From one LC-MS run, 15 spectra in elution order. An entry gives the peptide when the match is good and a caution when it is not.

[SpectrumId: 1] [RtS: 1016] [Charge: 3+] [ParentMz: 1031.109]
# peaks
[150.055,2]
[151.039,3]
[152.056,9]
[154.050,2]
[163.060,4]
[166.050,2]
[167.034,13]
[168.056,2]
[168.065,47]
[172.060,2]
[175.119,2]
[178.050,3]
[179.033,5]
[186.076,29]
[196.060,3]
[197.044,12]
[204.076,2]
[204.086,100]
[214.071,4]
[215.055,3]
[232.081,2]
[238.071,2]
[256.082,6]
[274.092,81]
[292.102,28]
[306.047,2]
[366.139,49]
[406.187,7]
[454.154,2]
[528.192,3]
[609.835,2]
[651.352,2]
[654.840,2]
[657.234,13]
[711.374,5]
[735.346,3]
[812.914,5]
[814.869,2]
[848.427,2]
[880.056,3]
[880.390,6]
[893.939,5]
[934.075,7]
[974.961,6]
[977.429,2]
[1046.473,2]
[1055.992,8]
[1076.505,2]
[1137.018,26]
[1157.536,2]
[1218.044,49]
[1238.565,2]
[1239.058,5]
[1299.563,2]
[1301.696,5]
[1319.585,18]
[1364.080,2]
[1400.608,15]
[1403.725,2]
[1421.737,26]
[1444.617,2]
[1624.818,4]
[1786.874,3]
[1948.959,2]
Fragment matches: 175.119 is y1 +R, 406.187 is y3 +C[+57.0215]A, 735.346 is y6 +TLD, 848.427 is y7 +I, 168.065 is HexNAc-2H2O, 186.076 is HexNAc-H2O, 204.086 is HexNAc, 274.092 is NeuAc-H2O, 292.102 is NeuAc, 366.139 is HexHexNAc, 528.192 is Hex2HexNAc, 609.835 is Y0^2, 657.234 is HexHexNAcNeuAc, 711.374 is Y1^2, 812.914 is Y2^2, 893.939 is Y3^2, 974.961 is Y4^2, 1055.992 is Y5^2, 1421.737 is Y1, 1624.818 is Y2, 1786.874 is Y3, 1948.959 is Y4
Possible sequences: {"KKNITLDC[+57.0215]AR with an N-glycan of about 1873 Da, composition not settled": "90%"}

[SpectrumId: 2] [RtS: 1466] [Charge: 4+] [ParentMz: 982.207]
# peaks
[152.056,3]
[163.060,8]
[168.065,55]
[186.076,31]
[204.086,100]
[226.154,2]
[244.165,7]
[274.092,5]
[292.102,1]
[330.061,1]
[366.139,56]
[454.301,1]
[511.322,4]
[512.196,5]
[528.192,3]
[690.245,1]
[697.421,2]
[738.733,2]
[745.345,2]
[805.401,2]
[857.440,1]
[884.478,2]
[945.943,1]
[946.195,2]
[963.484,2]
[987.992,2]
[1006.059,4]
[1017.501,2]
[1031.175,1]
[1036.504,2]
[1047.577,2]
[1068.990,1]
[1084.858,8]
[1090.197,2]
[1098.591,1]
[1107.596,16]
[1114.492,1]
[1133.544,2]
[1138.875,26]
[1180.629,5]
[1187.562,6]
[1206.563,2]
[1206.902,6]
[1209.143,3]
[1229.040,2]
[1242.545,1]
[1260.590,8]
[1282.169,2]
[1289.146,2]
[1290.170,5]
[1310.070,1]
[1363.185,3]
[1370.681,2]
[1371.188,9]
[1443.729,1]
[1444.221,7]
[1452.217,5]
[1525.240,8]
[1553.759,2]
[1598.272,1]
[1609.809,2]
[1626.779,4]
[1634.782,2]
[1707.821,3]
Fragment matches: 244.165 is y2 +PK, 454.301 is y4 +PL, 511.322 is y5 +G, 697.421 is y7 +SV, 884.478 is b16^2, 226.154 is y2-H2O, 168.065 is HexNAc-2H2O, 186.076 is HexNAc-H2O, 204.086 is HexNAc, 366.139 is HexHexNAc, 512.196 is HexHexNAcFuc, 528.192 is Hex2HexNAc, 738.733 is Y1^3, 1006.059 is Y0^2, 1107.596 is Y1^2, 1180.629 is Y1+Fuc^2, 1209.143 is Y2^2, 1282.169 is Y2+Fuc^2, 1290.170 is Y3^2, 1371.188 is Y4^2, 1452.217 is Y5^2
Possible sequences: {"KLHINHNNLTESVGPLPK carrying about 1915 Da of N-glycan of unsettled composition": "90%"}

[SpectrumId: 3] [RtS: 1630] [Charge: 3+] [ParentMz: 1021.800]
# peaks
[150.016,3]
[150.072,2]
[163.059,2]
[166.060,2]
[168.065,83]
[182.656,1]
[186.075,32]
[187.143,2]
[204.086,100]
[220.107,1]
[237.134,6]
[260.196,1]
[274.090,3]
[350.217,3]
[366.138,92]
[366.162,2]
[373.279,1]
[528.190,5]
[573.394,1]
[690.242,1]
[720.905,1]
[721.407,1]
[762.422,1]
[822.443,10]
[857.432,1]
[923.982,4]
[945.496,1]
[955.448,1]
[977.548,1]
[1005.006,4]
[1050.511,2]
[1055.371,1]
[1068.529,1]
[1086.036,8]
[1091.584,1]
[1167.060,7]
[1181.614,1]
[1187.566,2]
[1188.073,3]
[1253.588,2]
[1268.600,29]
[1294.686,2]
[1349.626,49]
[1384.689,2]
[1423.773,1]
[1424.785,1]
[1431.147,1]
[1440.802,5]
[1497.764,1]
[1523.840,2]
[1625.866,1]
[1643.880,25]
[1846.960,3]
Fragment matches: 260.196 is y2 +LK, 373.279 is y3 +L, 187.143 is y3^2, 573.394 is y5 +SI, 977.548 is y9, 1091.584 is y10 +N, 237.134 is b2 +VH, 350.217 is b3 +I, 955.448 is b9, 1068.529 is b10 +I, 1181.614 is b11 +L, 1294.686 is b12 +L, 1050.511 is b10-H2O, 168.065 is HexNAc-2H2O, 186.075 is HexNAc-H2O, 204.086 is HexNAc, 366.138 is HexHexNAc, 528.190 is Hex2HexNAc, 720.905 is Y0^2, 822.443 is Y1^2, 923.982 is Y2^2, 1005.006 is Y3^2, 1086.036 is Y4^2, 1167.060 is Y5^2, 1440.802 is Y0, 1643.880 is Y1, 1846.960 is Y2, 721.407 is Y0^2 M+1
Possible sequences: {"VHIN[+1622.5816]TTSDSILLK": "90%"}
Bond coverage: 8 of 12

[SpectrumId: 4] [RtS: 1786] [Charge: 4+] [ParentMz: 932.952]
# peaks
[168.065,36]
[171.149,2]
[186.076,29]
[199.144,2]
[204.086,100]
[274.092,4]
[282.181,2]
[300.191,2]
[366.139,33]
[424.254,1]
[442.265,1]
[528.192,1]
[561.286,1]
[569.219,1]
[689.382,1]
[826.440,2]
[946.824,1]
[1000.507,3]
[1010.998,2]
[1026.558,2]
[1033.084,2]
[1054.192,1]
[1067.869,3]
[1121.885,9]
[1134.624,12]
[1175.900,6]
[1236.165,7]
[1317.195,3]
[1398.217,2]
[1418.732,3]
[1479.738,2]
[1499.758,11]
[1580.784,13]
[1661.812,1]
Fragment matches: 561.286 is y5, 689.382 is y6 +K, 826.440 is y7 +H, 1026.558 is y9 +SI, 199.144 is b2 +VV, 300.191 is b3 +T, 282.181 is b3-H2O, 171.149 is a2, 168.065 is HexNAc-2H2O, 186.076 is HexNAc-H2O, 204.086 is HexNAc, 366.139 is HexHexNAc, 528.192 is Hex2HexNAc, 1033.084 is Y0^2, 1134.624 is Y1^2, 1236.165 is Y2^2, 1317.195 is Y3^2, 1398.217 is Y4^2
Possible sequences: {"VVTVAALGTN[+1663.6082]ISIHKDEIGK": "90%"}
Bond coverage: 6 of 19

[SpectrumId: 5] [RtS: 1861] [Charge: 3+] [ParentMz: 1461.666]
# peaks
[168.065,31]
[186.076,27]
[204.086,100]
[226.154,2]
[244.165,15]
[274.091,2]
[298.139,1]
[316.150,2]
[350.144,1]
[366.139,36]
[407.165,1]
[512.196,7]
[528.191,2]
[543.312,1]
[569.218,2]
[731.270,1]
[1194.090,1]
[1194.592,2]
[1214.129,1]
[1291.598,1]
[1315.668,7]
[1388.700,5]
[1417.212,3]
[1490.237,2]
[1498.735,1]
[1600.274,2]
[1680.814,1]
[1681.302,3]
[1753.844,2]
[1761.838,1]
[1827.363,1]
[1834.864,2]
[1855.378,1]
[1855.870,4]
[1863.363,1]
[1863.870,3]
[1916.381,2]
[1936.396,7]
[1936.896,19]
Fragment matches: no assignments
Possible sequences: unassigned

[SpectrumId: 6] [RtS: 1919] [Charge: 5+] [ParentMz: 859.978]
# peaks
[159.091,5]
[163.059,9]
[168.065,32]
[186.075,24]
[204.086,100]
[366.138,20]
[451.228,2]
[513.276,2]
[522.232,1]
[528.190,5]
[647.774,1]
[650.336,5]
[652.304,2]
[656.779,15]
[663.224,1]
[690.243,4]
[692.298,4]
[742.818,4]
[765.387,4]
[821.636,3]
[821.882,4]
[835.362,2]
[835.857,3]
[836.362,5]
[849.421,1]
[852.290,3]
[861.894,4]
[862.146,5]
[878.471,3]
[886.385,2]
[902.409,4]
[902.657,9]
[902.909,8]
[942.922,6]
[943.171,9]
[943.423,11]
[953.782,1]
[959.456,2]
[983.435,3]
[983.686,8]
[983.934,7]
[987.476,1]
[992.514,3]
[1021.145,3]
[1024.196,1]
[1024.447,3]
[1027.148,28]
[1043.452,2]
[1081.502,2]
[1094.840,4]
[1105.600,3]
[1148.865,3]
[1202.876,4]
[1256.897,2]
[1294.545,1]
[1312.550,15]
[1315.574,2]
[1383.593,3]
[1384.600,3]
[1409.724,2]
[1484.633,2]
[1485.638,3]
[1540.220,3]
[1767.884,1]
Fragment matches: 513.276 is y5, 650.336 is y6 +H, 1043.452 is y9 +DYD, 522.232 is y9^2, 1312.550 is y12 +PGD, 656.779 is y12^2, 1383.593 is y13 +A, 692.298 is y13^2, 1484.633 is y14 +T, 742.818 is y14^2, 835.857 is y15^2 +W, 886.385 is y16^2 +T, 942.922 is y17^2 +L, 451.228 is b4, 652.304 is b7 +GGS, 765.387 is b8 +L, 878.471 is b9 +I, 992.514 is b10 +N, 1105.600 is b11 +L, 1294.545 is y12-H2O, 647.774 is y12-H2O^2, 168.065 is HexNAc-2H2O, 186.075 is HexNAc-H2O, 204.086 is HexNAc, 366.138 is HexHexNAc, 528.190 is Hex2HexNAc, 861.894 is Y3^4, 902.409 is Y4^4, 959.456 is Y0^3, 1027.148 is Y1^3, 1094.840 is Y2^3, 1148.865 is Y3^3, 1202.876 is Y4^3, 1256.897 is Y5^3, 1540.220 is Y1^2, 663.224 is int(PGDDYD), 159.091 is W immonium, 836.362 is y15^2 M+1, 862.146 is Y3^4 M+1, 902.657 is Y4^4 M+1, 902.909 is Y4^4 M+2, 943.423 is y17^2 M+1, 1384.600 is y13 M+1, 1485.638 is y14 M+1
Possible sequences: {"AEIHGGSLIN[+1419.5022]LTWTAPGDDYDHGTAHK": "90%"}
Bond coverage: 13 of 26

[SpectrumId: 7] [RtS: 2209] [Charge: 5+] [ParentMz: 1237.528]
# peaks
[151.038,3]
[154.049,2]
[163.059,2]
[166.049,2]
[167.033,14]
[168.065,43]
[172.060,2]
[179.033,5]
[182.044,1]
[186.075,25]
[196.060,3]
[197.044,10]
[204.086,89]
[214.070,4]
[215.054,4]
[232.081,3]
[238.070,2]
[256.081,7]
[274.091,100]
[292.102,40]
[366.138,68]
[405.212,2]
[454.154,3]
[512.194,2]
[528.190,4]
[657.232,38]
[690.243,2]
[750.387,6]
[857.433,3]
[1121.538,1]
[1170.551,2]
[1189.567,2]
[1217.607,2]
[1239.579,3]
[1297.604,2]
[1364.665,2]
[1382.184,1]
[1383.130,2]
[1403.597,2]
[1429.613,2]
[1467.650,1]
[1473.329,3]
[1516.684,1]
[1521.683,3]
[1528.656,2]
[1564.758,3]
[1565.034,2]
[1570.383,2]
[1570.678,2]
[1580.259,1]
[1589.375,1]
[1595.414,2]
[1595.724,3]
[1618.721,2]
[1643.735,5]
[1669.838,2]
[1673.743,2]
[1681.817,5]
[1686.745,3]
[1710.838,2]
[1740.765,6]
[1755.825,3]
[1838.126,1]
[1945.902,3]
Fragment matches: no assignments
Possible sequences: not identified

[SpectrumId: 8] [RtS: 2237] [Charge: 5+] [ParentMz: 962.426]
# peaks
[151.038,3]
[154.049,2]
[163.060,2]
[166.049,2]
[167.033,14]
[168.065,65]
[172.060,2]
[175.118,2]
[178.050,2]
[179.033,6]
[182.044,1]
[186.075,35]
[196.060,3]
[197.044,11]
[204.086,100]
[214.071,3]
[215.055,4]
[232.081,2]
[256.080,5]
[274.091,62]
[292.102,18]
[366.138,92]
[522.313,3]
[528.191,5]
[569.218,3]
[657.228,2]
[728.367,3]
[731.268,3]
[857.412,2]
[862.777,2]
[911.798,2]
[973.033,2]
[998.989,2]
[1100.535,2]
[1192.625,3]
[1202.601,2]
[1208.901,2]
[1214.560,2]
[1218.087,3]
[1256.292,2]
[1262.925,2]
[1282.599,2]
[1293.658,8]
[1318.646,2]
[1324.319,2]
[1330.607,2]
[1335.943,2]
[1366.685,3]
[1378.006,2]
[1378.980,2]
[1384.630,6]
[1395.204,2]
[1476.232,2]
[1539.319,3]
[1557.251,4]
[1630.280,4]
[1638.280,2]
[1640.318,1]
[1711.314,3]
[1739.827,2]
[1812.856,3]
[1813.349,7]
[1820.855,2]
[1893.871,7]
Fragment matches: no assignments
Possible sequences: not identified

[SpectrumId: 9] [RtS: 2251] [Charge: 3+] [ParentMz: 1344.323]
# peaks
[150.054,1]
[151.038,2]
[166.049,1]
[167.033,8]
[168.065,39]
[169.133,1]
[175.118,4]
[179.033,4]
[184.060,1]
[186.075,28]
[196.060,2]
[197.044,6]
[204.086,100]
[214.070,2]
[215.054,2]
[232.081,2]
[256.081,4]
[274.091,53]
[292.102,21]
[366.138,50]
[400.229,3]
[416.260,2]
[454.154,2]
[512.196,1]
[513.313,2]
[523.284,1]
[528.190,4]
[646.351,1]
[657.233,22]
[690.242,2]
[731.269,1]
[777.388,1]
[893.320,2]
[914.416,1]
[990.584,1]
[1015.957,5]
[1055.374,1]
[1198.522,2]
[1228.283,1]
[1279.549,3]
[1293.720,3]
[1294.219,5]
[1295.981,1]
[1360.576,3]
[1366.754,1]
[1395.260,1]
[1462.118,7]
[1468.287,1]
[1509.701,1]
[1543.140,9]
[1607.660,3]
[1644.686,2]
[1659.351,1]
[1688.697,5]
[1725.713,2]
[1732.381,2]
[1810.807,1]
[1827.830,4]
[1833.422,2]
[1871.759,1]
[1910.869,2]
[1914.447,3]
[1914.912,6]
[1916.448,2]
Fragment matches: no assignments
Possible sequences: unassigned

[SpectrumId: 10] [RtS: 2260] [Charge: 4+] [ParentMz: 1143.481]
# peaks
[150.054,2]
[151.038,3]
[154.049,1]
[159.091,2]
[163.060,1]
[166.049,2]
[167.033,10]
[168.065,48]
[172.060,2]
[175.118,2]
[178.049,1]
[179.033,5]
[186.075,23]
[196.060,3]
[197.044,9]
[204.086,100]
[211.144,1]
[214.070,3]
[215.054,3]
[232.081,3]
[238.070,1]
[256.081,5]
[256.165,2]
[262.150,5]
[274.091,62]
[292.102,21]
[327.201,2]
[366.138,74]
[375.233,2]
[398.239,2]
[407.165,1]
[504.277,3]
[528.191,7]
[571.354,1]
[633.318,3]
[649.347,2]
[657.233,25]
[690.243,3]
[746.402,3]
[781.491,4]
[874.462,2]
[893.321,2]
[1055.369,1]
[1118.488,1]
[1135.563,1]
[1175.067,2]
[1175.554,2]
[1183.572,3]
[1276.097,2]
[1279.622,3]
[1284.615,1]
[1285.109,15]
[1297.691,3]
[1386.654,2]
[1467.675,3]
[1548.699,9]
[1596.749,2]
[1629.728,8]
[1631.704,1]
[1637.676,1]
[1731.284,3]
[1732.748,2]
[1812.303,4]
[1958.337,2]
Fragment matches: no assignments
Possible sequences: unknown

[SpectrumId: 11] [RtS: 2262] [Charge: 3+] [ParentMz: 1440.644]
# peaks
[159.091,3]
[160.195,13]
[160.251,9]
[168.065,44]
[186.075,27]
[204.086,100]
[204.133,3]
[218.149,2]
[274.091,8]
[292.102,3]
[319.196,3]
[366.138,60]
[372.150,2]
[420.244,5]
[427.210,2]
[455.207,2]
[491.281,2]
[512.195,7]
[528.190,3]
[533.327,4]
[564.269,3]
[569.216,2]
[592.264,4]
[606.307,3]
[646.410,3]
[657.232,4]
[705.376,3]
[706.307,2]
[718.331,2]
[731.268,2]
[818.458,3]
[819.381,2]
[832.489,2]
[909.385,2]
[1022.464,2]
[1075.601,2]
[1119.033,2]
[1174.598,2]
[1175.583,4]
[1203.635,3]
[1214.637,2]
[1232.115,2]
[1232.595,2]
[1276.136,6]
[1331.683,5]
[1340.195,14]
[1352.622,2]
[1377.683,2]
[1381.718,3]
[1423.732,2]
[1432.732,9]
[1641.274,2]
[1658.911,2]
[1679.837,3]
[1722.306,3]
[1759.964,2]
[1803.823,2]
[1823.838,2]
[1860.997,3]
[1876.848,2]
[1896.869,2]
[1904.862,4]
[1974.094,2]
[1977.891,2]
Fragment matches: 204.133 is y2 +GK, 491.281 is y5 +STV, 606.307 is y6 +D, 705.376 is y7 +V, 818.458 is y8 +I, 1075.601 is y11 +GTV, 168.065 is HexNAc-2H2O, 186.075 is HexNAc-H2O, 204.086 is HexNAc, 366.138 is HexHexNAc, 512.195 is HexHexNAcFuc, 528.190 is Hex2HexNAc, 1174.598 is Y0^2, 1276.136 is Y1^2, 1377.683 is Y2^2, 159.091 is W immonium
Possible sequences: {"GLTLQNSQWMNGTVIVDSTVGK plus an N-glycan near 1972 Da; its composition is open": "90%"}

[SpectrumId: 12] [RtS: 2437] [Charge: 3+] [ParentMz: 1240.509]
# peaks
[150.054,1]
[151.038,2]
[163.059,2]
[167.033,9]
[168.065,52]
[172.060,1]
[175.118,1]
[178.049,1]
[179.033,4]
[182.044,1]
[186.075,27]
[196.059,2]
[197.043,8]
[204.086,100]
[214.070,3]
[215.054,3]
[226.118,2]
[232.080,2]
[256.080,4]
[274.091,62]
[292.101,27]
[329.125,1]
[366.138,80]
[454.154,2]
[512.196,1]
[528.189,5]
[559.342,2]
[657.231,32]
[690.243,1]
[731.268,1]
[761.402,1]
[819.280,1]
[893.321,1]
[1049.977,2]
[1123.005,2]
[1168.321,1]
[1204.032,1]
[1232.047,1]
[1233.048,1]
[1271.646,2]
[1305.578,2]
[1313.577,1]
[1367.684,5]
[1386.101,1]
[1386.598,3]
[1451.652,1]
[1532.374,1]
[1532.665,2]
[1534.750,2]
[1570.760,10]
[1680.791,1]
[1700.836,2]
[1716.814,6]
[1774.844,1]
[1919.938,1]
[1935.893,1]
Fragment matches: no assignments
Possible sequences: unassigned

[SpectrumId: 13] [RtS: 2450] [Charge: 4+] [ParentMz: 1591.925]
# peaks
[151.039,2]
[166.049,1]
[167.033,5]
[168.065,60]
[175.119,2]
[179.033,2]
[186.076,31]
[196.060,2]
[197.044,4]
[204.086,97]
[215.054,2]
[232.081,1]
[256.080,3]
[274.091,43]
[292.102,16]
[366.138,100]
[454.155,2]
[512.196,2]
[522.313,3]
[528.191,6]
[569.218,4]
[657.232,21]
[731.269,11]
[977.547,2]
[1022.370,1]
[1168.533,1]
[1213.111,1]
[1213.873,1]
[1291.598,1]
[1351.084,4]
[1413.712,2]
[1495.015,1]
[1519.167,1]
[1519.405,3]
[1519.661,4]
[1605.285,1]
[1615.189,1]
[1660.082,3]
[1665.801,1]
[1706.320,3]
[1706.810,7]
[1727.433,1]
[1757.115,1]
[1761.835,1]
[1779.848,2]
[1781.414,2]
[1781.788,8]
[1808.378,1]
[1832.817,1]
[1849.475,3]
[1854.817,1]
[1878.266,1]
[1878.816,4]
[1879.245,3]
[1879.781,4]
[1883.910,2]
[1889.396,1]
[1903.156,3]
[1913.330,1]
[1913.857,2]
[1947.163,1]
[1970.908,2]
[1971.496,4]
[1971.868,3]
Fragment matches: no assignments
Possible sequences: unknown

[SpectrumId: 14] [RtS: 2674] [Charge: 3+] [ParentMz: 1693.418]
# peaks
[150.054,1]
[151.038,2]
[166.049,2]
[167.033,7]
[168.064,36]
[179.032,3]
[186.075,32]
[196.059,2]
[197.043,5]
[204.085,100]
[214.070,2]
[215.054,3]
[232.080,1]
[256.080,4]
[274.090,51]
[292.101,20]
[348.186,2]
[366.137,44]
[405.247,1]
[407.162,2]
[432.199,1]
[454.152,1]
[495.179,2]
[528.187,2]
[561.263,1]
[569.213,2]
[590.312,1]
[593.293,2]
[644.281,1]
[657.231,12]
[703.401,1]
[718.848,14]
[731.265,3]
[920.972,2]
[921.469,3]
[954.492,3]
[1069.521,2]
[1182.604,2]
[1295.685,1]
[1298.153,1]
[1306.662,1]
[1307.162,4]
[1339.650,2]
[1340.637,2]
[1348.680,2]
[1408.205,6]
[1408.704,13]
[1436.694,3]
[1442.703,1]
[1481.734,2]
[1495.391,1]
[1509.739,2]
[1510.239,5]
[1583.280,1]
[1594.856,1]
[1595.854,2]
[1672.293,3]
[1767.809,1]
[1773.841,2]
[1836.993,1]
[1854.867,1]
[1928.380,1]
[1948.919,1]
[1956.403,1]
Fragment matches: 348.186 is y3 +NSK, 590.312 is y5 +LE, 703.401 is y6 +L, 954.492 is y8 +HN, 1069.521 is y9 +D, 1182.604 is y10 +L, 1295.685 is y11 +I, 1594.856 is y13 +WL, 561.263 is b5, 168.064 is HexNAc-2H2O, 186.075 is HexNAc-H2O, 204.085 is HexNAc, 274.090 is NeuAc-H2O, 292.101 is NeuAc, 366.137 is HexHexNAc, 528.187 is Hex2HexNAc, 657.231 is HexHexNAcNeuAc, 1306.662 is Y0^2, 1408.205 is Y1^2, 1509.739 is Y2^2, 1408.704 is Y1^2 M+1, 1510.239 is Y2^2 M+1, 1595.854 is y13 M+1
Possible sequences: {"AFENVTDLQWLILDHNLLENSK, glycosylated (about 2466 Da of glycan, composition uncertain)": "90%"}

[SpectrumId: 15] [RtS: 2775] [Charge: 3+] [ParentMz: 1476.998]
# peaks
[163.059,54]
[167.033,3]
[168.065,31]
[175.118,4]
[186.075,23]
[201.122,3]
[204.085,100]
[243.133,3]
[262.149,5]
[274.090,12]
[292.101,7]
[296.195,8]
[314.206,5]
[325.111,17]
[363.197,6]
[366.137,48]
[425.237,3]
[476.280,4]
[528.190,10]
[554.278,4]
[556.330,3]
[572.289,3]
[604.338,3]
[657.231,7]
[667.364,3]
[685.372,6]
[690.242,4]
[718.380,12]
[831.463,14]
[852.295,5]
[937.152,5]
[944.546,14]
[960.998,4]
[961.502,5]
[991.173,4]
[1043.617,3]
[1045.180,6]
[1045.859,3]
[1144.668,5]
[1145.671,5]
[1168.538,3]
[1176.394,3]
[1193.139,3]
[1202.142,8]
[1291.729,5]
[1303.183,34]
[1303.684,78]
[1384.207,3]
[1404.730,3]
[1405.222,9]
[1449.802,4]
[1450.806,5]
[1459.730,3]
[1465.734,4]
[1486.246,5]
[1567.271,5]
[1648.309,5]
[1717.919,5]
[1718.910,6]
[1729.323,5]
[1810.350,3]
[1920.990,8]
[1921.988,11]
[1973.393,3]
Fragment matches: 175.118 is y1 +R, 262.149 is y2 +S, 363.197 is y3 +T, 476.280 is y4 +L, 604.338 is y5 +Q, 718.380 is y6 +N, 831.463 is y7 +L, 944.546 is y8 +I, 1043.617 is y9 +V, 1144.668 is y10 +T, 1291.729 is y11 +F, 1449.802 is y13 +GT, 1717.919 is y16 +PGN, 201.122 is b2 +LS, 314.206 is b3 +L, 556.330 is b5 +LE, 685.372 is b6 +E, 296.195 is b3-H2O, 667.364 is b6-H2O, 168.065 is HexNAc-2H2O, 186.075 is HexNAc-H2O, 204.085 is HexNAc, 366.137 is HexHexNAc, 528.190 is Hex2HexNAc, 1303.183 is Y1^2, 1404.730 is Y2^2, 243.133 is int(LE), 1145.671 is y10 M+1, 1303.684 is Y1^2 M+1, 1405.222 is Y2^2 M+1, 1450.806 is y13 M+1, 1718.910 is y16 M+1
Possible sequences: {"LSLLEEPGNGTFTVILNQLTSR carrying about 2027 Da of N-glycan of unsettled composition": "90%"}

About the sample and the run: The peptides come from proteins digested with trypsin. Tandem mass spectra were obtained by HCD.